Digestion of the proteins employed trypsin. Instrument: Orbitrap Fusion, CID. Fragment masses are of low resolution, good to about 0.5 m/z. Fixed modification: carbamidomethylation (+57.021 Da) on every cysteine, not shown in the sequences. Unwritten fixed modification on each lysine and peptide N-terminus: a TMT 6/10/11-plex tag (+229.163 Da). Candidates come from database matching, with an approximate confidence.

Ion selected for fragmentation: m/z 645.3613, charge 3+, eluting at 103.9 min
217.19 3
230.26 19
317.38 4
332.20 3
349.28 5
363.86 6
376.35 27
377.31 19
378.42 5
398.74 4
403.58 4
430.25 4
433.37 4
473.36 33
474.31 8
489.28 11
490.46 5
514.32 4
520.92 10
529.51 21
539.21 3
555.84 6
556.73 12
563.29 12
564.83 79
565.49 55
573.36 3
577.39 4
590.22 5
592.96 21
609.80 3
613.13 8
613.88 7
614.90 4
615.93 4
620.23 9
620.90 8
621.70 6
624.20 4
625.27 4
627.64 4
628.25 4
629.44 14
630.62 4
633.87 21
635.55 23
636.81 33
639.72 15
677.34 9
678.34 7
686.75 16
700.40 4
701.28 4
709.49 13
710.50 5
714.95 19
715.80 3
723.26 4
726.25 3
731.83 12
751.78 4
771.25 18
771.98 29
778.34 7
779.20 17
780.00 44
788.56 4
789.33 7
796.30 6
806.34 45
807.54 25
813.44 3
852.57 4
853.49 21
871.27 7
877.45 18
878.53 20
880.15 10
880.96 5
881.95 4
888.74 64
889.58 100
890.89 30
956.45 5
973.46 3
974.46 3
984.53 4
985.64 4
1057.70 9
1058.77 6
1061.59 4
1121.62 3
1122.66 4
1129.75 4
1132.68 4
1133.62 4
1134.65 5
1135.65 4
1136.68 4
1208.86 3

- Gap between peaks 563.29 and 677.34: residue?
  The peaks are 114.05 apart, matching asparagine (N) with residue mass 114.04.

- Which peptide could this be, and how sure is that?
  FWNEAPFSPRPK 0.99

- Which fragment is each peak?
  y1 +K	376.35
y2 +P	473.36
y3 +R	629.44
y5 +SP	813.44
y7 +PF	1057.70
y7^2	529.51
y8^2 +A	564.83
y10^2 +NE	686.75
b2 +FW	563.29
b3 +N	677.34
b4 +E	806.34
b5 +A	877.45
b7 +PF	1121.62
b10^2 +SPR	731.83
y4-NH3	709.49
a1	349.28
prec-H2O^3	639.72
y2 13C	474.31
y3 13C	630.62
y4-NH3 13C	710.50
b4 13C	807.54
y7 13C	1058.77

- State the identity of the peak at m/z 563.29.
  The peak at m/z 563.29 is b2: the first 2 residues (FW), charge 1+.

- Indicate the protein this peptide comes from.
  Integral membrane protein (PAPYR_6444, A0ABQ8UJP0), residues 161 to 172.